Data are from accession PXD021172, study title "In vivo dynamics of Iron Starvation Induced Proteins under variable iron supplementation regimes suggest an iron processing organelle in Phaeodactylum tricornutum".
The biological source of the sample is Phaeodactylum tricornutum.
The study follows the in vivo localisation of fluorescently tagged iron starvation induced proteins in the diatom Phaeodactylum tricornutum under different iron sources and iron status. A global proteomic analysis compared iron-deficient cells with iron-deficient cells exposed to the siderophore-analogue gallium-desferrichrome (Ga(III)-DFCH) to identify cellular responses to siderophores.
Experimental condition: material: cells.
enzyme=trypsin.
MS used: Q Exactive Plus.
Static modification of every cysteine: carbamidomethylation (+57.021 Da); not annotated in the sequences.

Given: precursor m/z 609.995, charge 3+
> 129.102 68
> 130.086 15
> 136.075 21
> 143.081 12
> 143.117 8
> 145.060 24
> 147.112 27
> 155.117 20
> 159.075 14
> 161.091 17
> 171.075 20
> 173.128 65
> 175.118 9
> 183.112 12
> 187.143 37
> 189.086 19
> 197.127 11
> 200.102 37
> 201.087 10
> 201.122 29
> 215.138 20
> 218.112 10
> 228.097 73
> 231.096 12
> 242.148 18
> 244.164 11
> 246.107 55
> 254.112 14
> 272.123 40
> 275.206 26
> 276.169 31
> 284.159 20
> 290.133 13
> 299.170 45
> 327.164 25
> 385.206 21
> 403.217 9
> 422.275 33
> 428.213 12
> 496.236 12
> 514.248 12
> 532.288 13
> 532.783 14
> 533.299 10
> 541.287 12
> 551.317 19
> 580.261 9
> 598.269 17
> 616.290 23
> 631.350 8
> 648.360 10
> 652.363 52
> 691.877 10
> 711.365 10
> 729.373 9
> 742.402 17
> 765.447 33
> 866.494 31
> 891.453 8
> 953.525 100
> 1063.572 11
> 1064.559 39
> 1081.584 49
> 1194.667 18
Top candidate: SGTVTSTLQSTLTEFKK [0.99]
Mods: none
Chemical formula: C79H134N20O29
Calculated monoisotopic mass: 1826.9626 Da
Bonds covered: 15 of 16
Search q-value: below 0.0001
Protein match: Large ribosomal subunit protein uL1c (rpl1, A0T0C1)
Protein positions: 142-158
Precursor neutral mass: 1826.963 Da
Order not shown by the fragments: S1-G2
Peaks accounted for: 147.112 [y1+], 275.206 [y2+], 422.275 [y3+], 551.317 [y4+], 652.363 [y5+], 765.447 [y6+], 866.494 [y7+], 953.525 [y8+], 1081.584 [y9+], 1194.667 [y10+], 648.360 [y11++], 691.877 [y12++], 742.402 [y13++], 145.060 [b2+], 246.107 [b3+], 129.102 [y1-H2O+], 130.086 [y1-NH3+], 1063.572 [y9-H2O+], 1064.559 [y9-NH3+], 532.288 [y9-H2O++], 532.783 [y9-NH3++], 228.097 [b3-H2O+], 327.164 [b4-H2O+], 428.213 [b5-H2O+], 616.290 [b7-H2O+], 729.373 [b8-H2O+], 218.112 [a3+], 159.075 [int. GT], 161.091 [int. TS-CO], 171.075 [int. TS-H2O], 173.128 [int. TV-CO], 183.112 [int. TV-H2O], 187.143 [int. TL-CO], 189.086 [int. TS], 197.127 [int. TL-H2O], 201.122 [int. TV], 215.138 [int. TL], 231.096 [int. TE], 242.148 [int. LQ], 272.123 [int. TST-H2O], 276.169 [int. FK], 290.133 [int. TST], 403.217 [int. TSTL]